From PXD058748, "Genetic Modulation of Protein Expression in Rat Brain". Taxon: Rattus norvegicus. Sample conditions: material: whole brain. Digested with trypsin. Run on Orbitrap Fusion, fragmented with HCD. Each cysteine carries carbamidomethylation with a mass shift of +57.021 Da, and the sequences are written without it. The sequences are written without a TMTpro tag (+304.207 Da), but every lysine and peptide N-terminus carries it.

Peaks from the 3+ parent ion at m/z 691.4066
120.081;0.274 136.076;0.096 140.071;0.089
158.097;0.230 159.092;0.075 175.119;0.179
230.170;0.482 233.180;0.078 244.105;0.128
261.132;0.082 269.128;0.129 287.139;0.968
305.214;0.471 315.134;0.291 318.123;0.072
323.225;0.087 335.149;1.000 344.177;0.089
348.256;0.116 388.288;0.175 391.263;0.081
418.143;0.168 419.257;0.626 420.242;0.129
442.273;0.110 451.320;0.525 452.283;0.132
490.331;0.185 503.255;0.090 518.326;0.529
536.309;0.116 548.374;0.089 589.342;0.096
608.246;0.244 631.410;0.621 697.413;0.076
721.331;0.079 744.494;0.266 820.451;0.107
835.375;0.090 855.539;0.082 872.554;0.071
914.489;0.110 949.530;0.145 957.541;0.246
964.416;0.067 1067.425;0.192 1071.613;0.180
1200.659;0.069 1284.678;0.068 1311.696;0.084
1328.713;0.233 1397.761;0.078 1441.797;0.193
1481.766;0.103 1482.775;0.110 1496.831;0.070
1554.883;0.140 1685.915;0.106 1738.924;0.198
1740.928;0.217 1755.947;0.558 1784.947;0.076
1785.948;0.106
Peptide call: NVLIQESETFRK (firm, 99%)
PTMs: only the fixed ones; Molecular formula: C80[13C]14H156N20[15N]4O27; Bonds covered: 8 of 11; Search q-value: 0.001; Source protein: PTPRF interacting protein alpha 2 (Ppfia2, A0A8I6AM56); Precursor neutral mass: 2071.198 Da; Order not fixed by the main ion series: S7-E8, T9-R11
Identified fragments: 120.08 (imm(F)), 305.21 (cleaved tag), 391.26 (a1), 419.26 (b1), 451.32 (y1), 490.33 (a2), 518.33 (b2), 536.31 (y6²⁺), 631.41 (b3), 744.49 (b4), 855.54 (y4), 872.55 (b5), 1071.61 (y6), 1200.66 (y7), 1311.70 (y8-NH3), 1328.71 (y8), 1441.80 (y9), 1554.88 (y10)